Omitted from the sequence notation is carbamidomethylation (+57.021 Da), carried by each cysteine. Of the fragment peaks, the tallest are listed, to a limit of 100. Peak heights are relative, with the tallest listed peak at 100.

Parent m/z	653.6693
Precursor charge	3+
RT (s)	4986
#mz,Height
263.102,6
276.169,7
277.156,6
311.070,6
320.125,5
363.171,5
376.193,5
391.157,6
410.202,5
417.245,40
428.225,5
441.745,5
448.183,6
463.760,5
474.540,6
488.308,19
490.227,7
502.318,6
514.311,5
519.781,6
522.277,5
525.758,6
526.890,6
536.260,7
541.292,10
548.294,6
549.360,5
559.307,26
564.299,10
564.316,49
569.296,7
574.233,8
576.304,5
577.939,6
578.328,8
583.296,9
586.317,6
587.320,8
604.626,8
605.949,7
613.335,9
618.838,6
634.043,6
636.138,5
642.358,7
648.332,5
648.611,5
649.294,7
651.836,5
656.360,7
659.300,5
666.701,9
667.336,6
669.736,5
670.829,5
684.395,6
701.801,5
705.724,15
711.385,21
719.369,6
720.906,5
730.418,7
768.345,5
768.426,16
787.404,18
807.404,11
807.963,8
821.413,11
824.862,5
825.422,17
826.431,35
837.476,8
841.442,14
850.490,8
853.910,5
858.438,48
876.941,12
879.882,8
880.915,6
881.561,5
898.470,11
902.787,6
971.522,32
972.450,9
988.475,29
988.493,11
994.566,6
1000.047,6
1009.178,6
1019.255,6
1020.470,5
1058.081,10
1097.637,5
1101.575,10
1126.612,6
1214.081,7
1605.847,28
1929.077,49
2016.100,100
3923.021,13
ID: KIESTPMALYNFFIER - 90%
Mods: none; Mass error: -5.7 ppm; Intensity explained: 27%; Backbone bonds with an ion: 9 of 15; Measured neutral mass: 1957.986 Da; Order taken from the database: K1-T5, I14-R16
Assigned peaks: 417.25 = y3; 541.29 = b5-H2O; 559.31 = b5; 564.32 = y4; 656.36 = b6; 711.39 = y5; 787.40 = b7; 807.40 = y6-H2O; 825.42 = y6; 858.44 = b8; 971.52 = b9; 988.49 = y7; 1101.58 = y8

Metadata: This one is from Adineta vaga. The sample: material: whole animal soluble protein extract. Cleaved with trypsin. Acquired on timsTOF Pro.